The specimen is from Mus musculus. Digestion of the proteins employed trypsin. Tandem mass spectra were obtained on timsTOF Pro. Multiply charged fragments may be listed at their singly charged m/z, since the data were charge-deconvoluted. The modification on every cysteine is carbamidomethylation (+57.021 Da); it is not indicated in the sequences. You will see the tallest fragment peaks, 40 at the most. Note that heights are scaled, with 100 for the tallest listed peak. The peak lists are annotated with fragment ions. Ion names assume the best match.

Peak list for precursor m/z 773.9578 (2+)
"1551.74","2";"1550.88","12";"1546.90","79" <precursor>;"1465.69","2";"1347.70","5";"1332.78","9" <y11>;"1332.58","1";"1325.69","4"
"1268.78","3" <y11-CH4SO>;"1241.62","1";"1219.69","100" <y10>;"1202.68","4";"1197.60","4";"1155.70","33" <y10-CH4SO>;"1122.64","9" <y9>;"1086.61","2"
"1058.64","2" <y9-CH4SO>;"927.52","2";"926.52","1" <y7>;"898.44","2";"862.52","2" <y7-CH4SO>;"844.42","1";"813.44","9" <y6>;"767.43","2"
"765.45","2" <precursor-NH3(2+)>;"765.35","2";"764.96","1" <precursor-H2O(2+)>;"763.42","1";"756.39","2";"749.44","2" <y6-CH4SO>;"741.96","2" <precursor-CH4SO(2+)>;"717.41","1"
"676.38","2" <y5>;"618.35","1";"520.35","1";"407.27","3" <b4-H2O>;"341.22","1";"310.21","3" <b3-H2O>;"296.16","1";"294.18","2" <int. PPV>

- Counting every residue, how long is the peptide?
  13 amino acid residues.

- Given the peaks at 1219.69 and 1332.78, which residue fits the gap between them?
  A difference of 113.09 is observed; it matches leucine or isoleucine (L/I), residue mass 113.08.

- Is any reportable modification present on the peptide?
  Yes, it bears oxidation on M12.

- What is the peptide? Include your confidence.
  1) LTLPPVLHLQLM(+15.99)R, probability 0.99

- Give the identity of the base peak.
  At m/z 1219.69 the ion is y10, which denotes the last 10 residues (PPVLHLQLMR), charge 1+.

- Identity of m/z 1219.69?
  m/z 1219.69 is due to y10, that is, the last 10 residues (PPVLHLQLMR), charge 1+.

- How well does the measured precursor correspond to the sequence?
  Compared with the calculated m/z (773.9605), the error amounts to -3.5 ppm.